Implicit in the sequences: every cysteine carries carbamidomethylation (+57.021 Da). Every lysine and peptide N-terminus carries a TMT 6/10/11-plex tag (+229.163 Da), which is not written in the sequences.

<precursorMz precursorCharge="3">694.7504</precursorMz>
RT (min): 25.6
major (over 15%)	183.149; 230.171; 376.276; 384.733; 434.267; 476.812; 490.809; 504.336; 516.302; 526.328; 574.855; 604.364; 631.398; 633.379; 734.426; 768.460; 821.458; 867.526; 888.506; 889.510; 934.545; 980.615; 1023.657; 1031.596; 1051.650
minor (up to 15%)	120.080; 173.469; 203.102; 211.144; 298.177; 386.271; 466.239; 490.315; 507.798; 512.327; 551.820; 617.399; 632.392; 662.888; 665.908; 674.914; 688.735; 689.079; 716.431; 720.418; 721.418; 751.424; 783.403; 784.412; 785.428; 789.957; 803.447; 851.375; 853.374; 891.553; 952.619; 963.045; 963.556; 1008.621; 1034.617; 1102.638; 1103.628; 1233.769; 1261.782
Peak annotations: 376.276 -> y1 +K | 504.336 -> y2 +Q | 633.379 -> y3 +E | 734.426 -> y4 +T | 821.458 -> y5 +S | 934.545 -> y6 +L | 1031.596 -> y7 +P | 516.302 -> y7++ | 1102.638 -> y8 +A | 551.820 -> y8++ | 386.271 -> b1 +R | 768.460 -> b5 | 384.733 -> b5++ | 867.526 -> b6 +V | 434.267 -> b6++ | 980.615 -> b7 +L | 490.809 -> b7++ | 1051.650 -> b8 +A | 526.328 -> b8++ | 574.855 -> b9++ +P | 1261.782 -> b10 +L | 631.398 -> b10++ | 674.914 -> b11++ +S | 789.957 -> b13++ +TE | 803.447 -> y5-H2O | 1034.617 -> b8-NH3 | 665.908 -> b11-H2O++ | 716.431 -> b12-H2O++ | 952.619 -> a7 | 1023.657 -> a8 | 689.079 -> p-NH3+++ | 183.149 -> internal PL-CO | 211.144 -> internal PL | 298.177 -> internal PLS | 230.171 -> intact tag
ID: RPGLDVLAPLSTEQK [firm]
Chemical formula: C87[13C]8H162N22[15N]2O27
Theoretical neutral mass: 2081.2250 Da
Bonds covered: 11 of 14
Observed mass: 2081.229 Da
Order not shown by the fragments: P2-D5

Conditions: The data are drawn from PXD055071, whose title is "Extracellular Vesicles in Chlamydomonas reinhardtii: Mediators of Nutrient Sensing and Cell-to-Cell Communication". Organism(s): Chlamydomonas reinhardtii. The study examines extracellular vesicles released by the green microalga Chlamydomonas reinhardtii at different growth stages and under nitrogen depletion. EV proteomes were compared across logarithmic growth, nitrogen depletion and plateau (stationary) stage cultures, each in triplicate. Sample details: material: extracellular vesicles from culture medium. For digestion, trypsin was used. Tandem mass spectra were obtained on Orbitrap Fusion by means of HCD fragmentation.